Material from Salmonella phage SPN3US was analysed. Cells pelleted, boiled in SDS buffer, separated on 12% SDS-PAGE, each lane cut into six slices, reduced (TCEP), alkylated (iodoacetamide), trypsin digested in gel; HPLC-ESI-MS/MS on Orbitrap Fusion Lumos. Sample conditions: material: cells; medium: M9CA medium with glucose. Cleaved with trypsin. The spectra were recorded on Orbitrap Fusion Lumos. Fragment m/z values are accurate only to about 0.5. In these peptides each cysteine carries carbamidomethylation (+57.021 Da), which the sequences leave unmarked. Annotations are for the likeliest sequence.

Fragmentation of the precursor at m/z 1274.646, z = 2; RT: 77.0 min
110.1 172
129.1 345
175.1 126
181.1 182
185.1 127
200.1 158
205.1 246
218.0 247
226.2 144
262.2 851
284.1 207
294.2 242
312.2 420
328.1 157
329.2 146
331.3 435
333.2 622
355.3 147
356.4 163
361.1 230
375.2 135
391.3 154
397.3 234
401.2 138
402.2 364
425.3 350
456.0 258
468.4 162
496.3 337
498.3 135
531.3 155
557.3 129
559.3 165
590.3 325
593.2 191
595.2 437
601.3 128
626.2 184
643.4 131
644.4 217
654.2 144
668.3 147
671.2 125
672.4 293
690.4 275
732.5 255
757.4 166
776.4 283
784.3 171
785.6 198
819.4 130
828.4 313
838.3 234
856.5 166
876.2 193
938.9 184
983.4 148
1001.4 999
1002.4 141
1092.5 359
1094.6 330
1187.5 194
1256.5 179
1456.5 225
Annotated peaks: 1001.4 -> y10, 262.2 -> b3, 333.2 -> a4, 595.2 -> b12^2, 331.3 -> y3, 402.2 -> y4, 1092.5 -> b11, 129.1 -> y1-H2O, 1094.6 -> y21^2, 590.3 -> y6, 672.4 -> b7, 776.4 -> y8, 218.0 -> y2, 205.1 -> b2, 361.1 -> b4, 1456.5 -> y14, 644.4 -> a7, 785.6 -> b8, 938.9 -> y18^2, 110.1 -> imm H, 856.5 -> b9, 757.4 -> a8, 559.3 -> b6, 200.1 -> y2-H2O, 531.3 -> a6, 983.4 -> y10-H2O, 654.2 -> b7-H2O, 1002.4 -> y10 isotope
Suggested sequence: GFGVPTLIAVHPENDPQGEGMAIAK, confident, 99%
Modifications: none; Calculated mass: 2547.2792 Da; Explained intensity: 55%; Backbone bonds with an ion: 15 of 24; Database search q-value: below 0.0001; Observed mass: 2547.277 Da